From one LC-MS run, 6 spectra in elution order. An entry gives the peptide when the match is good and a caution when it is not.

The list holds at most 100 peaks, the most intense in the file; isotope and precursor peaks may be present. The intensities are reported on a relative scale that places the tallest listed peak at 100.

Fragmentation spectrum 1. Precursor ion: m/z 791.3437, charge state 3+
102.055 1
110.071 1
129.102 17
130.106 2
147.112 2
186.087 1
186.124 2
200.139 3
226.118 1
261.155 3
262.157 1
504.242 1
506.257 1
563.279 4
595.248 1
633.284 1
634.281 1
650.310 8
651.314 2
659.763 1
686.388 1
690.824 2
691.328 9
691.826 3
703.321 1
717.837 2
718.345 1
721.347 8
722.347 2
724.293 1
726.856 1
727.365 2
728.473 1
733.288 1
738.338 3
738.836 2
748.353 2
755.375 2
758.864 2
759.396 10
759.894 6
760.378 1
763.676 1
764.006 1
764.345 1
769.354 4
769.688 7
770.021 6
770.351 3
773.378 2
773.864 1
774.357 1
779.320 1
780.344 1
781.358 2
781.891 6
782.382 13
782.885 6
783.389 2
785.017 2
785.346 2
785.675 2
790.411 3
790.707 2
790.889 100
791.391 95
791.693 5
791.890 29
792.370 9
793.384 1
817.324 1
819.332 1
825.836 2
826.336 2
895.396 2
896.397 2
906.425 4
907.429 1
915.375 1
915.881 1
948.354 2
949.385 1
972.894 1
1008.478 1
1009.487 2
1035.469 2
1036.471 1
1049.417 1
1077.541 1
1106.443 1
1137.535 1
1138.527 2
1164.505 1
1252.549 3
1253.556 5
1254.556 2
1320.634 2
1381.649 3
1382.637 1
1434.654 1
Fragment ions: y1 147.112, y5 506.257, y6 563.279, y7 650.310, y8 721.347, y10 906.425, y11 1035.469, y12 1164.505, y13^2 633.284, b7 819.332, b9 1049.417, b10 1106.443, b13^2 733.288, b15^2 825.836, y1-H2O 129.102, y15-H2O^2 703.321, b11-H2O^2 595.248, b12-H2O^2 659.763, b13-H2O^2 724.293, b15-NH3^2 817.324, p-H2O^3 785.017, imm E 102.055, y1-H2O isotope 130.106, y7 isotope 651.314, y8 isotope 722.347, p-H2O^3 isotope 785.346, p-H2O^3 2nd isotope 785.675, b15^2 isotope 826.336, y10 isotope 907.429, y11 isotope 1036.471
First choice: M(+15.99)GKPEEMETGTEENAASGSGNTK via the M+1 peak
Confidence: 0.50
Also possible: MGKPEEM(+15.99)ETGTEENAASGSGNTK via the M+1 peak [0.45]

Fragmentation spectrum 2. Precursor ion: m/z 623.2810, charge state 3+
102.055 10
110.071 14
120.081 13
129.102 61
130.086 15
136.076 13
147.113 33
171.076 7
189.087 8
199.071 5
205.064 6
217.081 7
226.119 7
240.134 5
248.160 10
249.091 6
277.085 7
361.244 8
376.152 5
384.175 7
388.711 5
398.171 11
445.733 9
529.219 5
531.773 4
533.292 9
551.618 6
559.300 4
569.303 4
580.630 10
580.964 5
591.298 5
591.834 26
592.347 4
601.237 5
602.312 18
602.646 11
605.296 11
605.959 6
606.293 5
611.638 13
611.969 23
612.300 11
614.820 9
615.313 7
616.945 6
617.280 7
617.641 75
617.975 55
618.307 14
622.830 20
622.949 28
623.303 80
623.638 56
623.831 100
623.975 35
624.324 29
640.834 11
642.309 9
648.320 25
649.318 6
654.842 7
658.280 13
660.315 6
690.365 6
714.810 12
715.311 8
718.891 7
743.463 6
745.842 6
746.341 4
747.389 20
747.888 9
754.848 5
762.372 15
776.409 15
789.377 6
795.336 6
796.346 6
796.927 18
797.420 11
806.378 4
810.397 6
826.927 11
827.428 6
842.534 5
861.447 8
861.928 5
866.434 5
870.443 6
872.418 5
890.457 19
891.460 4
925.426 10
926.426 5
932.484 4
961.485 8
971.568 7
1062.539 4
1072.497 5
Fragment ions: y1 147.113, y7 810.397, y8 925.426, y9 1072.497, b5 658.280, b6 795.336, b6^2 398.171, b8^2 529.219, b12^2 714.810, y1-H2O 129.102, y1-NH3 130.086, a1 102.055, p-H2O^3 616.945, p^3 622.949, imm H 110.071, imm F 120.081, imm Y 136.076, p-H2O^3 isotope 617.280, b12^2 isotope 715.311, b6 isotope 796.346, y8 isotope 926.426
First choice: ERDEQHFDGSINYEK via the M+1 peak
Confidence: 0.99
Formula: C79H115N23O30; Share of listed intensity explained: 21%; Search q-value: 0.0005; Stretches of unproven order: E1-Q5, G9-N12, Y13-E14

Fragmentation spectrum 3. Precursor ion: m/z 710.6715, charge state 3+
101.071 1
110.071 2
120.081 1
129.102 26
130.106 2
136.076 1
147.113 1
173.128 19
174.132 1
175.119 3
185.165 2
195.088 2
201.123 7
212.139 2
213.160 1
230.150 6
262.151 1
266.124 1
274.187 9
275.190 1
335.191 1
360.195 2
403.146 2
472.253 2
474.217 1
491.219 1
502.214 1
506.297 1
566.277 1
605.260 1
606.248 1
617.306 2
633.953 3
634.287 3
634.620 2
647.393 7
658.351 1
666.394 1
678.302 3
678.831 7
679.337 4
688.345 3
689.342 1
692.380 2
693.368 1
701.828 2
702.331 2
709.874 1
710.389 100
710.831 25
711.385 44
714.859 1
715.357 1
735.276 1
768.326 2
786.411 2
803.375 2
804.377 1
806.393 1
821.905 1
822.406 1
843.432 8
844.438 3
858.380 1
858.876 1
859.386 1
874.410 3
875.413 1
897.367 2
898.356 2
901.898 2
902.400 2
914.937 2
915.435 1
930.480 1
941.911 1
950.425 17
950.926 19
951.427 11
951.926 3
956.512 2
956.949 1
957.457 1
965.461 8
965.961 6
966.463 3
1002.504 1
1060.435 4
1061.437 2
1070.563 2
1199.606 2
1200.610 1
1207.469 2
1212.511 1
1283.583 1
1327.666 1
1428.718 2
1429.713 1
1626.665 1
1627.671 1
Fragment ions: y1 175.119, y2 274.187, y5 617.306, y6 688.345, y7 803.375, y8 874.410, y9 1002.504, y14^2 858.380, y15^2 901.898, y16^2 950.425, y16^3 633.953, b2 230.150, b2-H2O 212.139, imm Y 136.076, y2 isotope 275.190, y16^3 isotope 634.287, y16^3 2nd isotope 634.620, y6 isotope 689.342, y7 isotope 804.377, y14^2 isotope 858.876, y8 isotope 875.413, y15^2 isotope 902.400, y16^2 isotope 950.926, y16^2 2nd isotope 951.427, y16^2 3rd isotope 951.926
First choice: TKPSYEEEYKADAPMDVR via the M+1 peak
Confidence: 0.99
Formula: C92H141N23O33S; Share of listed intensity explained: 22%; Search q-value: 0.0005; Stretches of unproven order: T1-K2, Y5-Y9, P14-D16

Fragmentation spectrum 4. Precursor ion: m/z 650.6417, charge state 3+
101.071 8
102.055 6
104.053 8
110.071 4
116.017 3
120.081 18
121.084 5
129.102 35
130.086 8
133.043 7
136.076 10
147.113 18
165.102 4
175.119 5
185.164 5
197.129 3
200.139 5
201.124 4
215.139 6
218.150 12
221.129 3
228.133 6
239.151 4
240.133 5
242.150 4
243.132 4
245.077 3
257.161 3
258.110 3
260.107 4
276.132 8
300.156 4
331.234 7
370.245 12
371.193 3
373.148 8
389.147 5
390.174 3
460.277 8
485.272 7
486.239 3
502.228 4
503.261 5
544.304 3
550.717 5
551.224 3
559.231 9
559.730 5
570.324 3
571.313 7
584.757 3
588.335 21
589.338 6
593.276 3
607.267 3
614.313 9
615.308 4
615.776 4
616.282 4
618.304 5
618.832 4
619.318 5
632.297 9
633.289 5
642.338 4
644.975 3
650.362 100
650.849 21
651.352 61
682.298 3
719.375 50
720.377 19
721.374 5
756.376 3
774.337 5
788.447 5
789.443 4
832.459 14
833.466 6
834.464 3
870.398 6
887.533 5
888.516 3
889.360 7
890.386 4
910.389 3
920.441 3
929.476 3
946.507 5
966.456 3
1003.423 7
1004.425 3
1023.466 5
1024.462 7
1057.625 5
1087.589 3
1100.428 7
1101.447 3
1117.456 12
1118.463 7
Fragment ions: y1 147.113, y2 218.150, y3 331.234, y4 460.277, y5 588.335, y6 719.375, y7 832.459, y8 946.507, b2 257.161, b3 370.245, b4 485.272, b5 614.313, b8 1003.423, b9 1117.456, b9^2 559.231, b10^2 615.776, y1-H2O 129.102, y1-NH3 130.086, y2-H2O 200.139, y2-NH3 201.124, y5-H2O 570.324, y5-NH3 571.313, y8-NH3 929.476, b2-H2O 239.151, b2-NH3 240.133, b2-H2O^2 120.081, b9-NH3 1100.428, b9-NH3^2 550.717, b10-NH3^2 607.267, int. EL-CO 215.139, int. NL 228.133, int. QI 242.150, int. EL 243.132, int. DE 245.077, int. QE 258.110, int. MQ 260.107, int. QEL 371.193, int. MQE 389.147, imm Q 101.071, imm E 102.055, imm M 104.053, imm C(cam) 133.043, b9-NH3^2 isotope 551.224, b9^2 isotope 559.730, y5 isotope 589.338, b10^2 isotope 616.282, y6 isotope 720.377, y6 2nd isotope 721.374, y7 isotope 833.466, y7 2nd isotope 834.464, b8 isotope 1004.425, b9 isotope 1118.463
First choice: KQIDEC(+57.02)DNNLMQELAK via the M+1 peak
Confidence: 0.99
Formula: C79H133N23O30S2; Share of listed intensity explained: 53%; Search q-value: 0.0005; Stretches of unproven order: K1-Q2, C6-N8

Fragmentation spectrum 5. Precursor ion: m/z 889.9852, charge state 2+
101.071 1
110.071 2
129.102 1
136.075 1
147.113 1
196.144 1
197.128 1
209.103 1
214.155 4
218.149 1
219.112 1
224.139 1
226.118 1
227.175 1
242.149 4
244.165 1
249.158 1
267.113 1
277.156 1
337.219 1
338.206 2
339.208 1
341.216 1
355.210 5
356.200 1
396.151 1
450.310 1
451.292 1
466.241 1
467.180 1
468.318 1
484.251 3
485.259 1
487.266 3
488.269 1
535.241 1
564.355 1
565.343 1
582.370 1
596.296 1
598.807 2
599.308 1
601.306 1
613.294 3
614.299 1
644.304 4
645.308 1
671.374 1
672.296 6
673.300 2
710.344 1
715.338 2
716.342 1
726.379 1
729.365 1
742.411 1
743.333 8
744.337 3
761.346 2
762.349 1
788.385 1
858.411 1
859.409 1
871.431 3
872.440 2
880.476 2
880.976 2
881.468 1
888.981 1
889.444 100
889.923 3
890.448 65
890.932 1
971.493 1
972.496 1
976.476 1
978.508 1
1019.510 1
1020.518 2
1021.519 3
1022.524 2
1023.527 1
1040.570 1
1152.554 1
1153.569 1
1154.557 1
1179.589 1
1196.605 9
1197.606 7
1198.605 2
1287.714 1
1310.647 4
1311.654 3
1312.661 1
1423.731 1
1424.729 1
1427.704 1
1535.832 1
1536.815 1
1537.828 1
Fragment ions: y1 147.113, y4 487.266, y5 601.306, y6 729.365, y7 858.411, y8 971.493, y10 1196.605, y10^2 598.807, y11 1310.647, y12 1423.731, y13 1536.815, b2 242.149, b4 468.318, y1-H2O 129.102, y10-NH3 1179.589, b2-H2O 224.139, b3-H2O 337.219, b3-NH3 338.206, b4-H2O 450.310, b4-NH3 451.292, b5-H2O 564.355, a1 101.071, a2 214.155, p-H2O^2 880.476, p-NH3^2 880.976, int. LLN 341.216, int. PQLEQN 710.344, b3-NH3 isotope 339.208, y4 isotope 488.269, y10^2 isotope 599.308, y7 isotope 859.409, y8 isotope 972.496, y10 isotope 1197.606, y10 2nd isotope 1198.605, y11 isotope 1311.654, y11 2nd isotope 1312.661, y12 isotope 1424.729, y13 isotope 1537.828
First choice: QILLNPQLEQNPGWK via the M+1 peak
Confidence: 0.99
Formula: C81H128N22O23; Share of listed intensity explained: 20%; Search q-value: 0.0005; Stretches of unproven order: Q1-I2, P6-Q7, P12-W14

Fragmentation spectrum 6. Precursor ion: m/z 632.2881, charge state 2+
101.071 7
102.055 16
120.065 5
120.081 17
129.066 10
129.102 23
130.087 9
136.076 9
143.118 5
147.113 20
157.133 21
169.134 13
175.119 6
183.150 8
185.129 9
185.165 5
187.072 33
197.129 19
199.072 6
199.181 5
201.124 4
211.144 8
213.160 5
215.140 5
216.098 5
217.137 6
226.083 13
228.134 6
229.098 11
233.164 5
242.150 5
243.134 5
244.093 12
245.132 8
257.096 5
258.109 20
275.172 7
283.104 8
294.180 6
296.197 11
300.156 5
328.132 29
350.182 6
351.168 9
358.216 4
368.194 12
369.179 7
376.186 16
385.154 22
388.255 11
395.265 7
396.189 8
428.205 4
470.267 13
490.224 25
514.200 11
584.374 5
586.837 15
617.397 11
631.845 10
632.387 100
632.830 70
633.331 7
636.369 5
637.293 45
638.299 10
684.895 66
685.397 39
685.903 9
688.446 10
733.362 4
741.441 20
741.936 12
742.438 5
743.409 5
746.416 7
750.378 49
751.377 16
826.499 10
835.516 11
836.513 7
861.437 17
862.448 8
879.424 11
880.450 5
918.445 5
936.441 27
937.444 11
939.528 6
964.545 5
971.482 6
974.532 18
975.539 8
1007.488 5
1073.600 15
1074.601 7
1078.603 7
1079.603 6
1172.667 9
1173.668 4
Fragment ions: y1 147.113, y4 376.186, y5 490.224, y6 637.293, y7 750.378, y8 879.424, y9 936.441, y10 1007.488, b2 257.096, b3 328.132, b4 385.154, b5 514.200, y1-H2O 129.102, y1-NH3 130.087, a2 229.098, int. LAG 242.150, int. AGE 258.109, int. GEL 300.156, imm E 102.055, imm F 120.081, y6 isotope 638.299, y7 isotope 751.377, y9 isotope 937.444
First choice: C(+39.99)LAGELFNGGDK
Confidence: 0.75
Also possible: anything else [0.25]

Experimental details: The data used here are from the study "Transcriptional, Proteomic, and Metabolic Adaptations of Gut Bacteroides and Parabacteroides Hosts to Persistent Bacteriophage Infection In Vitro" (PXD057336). Protease used: trypsin. The measurements used Orbitrap Exploris 480 as the mass spectrometer and HCD for fragmentation.